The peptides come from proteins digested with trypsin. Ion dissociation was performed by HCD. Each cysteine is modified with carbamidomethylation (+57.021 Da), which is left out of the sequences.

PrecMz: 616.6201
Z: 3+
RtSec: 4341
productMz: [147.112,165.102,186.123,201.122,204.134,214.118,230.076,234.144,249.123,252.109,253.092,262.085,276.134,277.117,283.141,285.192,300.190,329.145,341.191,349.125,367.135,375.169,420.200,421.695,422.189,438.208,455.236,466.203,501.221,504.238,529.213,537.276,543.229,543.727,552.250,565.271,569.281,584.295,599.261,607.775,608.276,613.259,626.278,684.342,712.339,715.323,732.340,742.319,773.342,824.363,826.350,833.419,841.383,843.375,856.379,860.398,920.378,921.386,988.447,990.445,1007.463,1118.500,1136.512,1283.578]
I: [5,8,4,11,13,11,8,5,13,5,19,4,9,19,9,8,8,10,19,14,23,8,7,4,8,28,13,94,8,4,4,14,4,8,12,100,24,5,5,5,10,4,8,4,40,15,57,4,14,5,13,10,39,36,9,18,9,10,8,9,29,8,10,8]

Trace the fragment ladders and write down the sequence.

Precursor neutral mass is 1846.838 Da (m/z 616.6201, charge state 3+).

With water plus a proton (19.018) as the starting point, the y ladder from the C-terminus reads:
y1 147.112: +128.094 = K
y2 204.134: +57.022 = G
y3 341.191: +137.057 = H
y4 455.236: +114.045 = N
y5 569.281: +114.045 = N
y6 732.340: +163.059 = Y
y7 860.398: +128.058 = Q
y8 1007.463: +147.065 = F
y9 1136.512: +129.049 = E
y10 1283.578: +147.066 = F
Last y ion to whole peptide (MH+): 564.27 = an unresolved gap

b series (read from the N-terminus; start 1.007, a proton):
b2 253.092: +252.085 = a gap that fits D + H (order open)
b3 367.135: +114.043 = N
b4 466.203: +99.068 = V
b5 565.271: +99.068 = V
b6 712.339: +147.068 = F
b7 841.383: +129.044 = E
b8 988.447: +147.064 = F

Sequence with mass gaps: <gap 252.085>NVVFEFQYNNHGK.

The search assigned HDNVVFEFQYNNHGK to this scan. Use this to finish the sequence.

- HD: calculated 252.086, observed 252.085
Calculated mass 1846.839 Da; observed 1846.838 Da.

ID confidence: near certain
Identified fragments: b5 565.271, b4 466.203, y6 732.340, b6 712.339, b7 841.383, y7-NH3 843.375, y8 1007.463, y4-NH3 438.208, y5 569.281, b3 367.135, b2 253.092, internal FE 277.117, y3 341.191, y7 860.398, a5 537.276, b3-H2O 349.125, y2 204.134, internal FE-CO 249.123, y4 455.236, y5-NH3 552.250, internal NV 214.118, internal DNV 329.145, y9 1136.512, y8-NH3 990.445, internal FQ 276.134, b5^2 283.141, y10 1283.578, b8 988.447, y7-NH3^2 422.189, y9-H2O 1118.500, internal DN 230.076, internal NH 252.109, y1 147.112, b7-NH3 824.363, a6 684.342, y8^2 504.238, y2-H2O 186.123, internal YNNH 529.213